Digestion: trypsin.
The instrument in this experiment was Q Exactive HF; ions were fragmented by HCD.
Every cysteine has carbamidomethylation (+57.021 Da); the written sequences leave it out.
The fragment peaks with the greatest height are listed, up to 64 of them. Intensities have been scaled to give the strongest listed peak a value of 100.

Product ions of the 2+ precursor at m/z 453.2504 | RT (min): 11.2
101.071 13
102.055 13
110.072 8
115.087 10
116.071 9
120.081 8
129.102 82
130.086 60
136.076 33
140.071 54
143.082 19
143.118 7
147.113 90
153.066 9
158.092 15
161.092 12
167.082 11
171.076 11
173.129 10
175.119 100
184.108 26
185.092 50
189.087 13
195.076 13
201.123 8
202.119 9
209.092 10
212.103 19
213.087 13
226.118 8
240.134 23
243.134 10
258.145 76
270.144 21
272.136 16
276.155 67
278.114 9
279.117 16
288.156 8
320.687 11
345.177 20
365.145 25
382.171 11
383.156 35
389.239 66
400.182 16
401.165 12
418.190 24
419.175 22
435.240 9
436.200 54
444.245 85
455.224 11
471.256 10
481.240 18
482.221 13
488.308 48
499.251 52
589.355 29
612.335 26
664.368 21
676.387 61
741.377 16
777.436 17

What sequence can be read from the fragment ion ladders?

The precursor appears at m/z 453.2504 with charge 2+; its neutral mass is 904.486 Da.

y series read C-terminus first; origin at water plus a proton (19.018):
y1 147.113: +128.095 = K
y2 276.155: +129.042 = E
y3 389.239: +113.084 = L/I
y4 488.308: +99.069 = V
y5 589.355: +101.047 = T
y6 676.387: +87.032 = S
y7 777.436: +101.049 = T
Intact peptide (MH+) less the final y ion: 128.06 = Q

The match is the peptide QTSTVIEK. Its calculated mass is 904.487 Da. Telling L from I takes more than these masses.

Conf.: confident
Assignments:
ion	m/z
y1	147.113
y2	276.155
y3	389.239
y4	488.308
y5	589.355
y6	676.387
y7	777.436
b4	418.190
y1-H2O	129.102
y1-NH3	130.086
y2-H2O	258.145
b2-H2O	212.103
b2-NH3	213.087
b4-H2O	400.182
b4-NH3	401.165
b5-H2O	499.251
b6-H2O	612.335
b7-H2O	741.377
a1	101.071
a2	202.119
precursor-H2O++	444.245
int TS-CO	161.092
int TS-H2O	171.076
int TV-CO	173.129
int TS	189.087
int TV	201.123
int IE	243.134
int STV-H2O	270.144
int STV	288.156
imm. E	102.055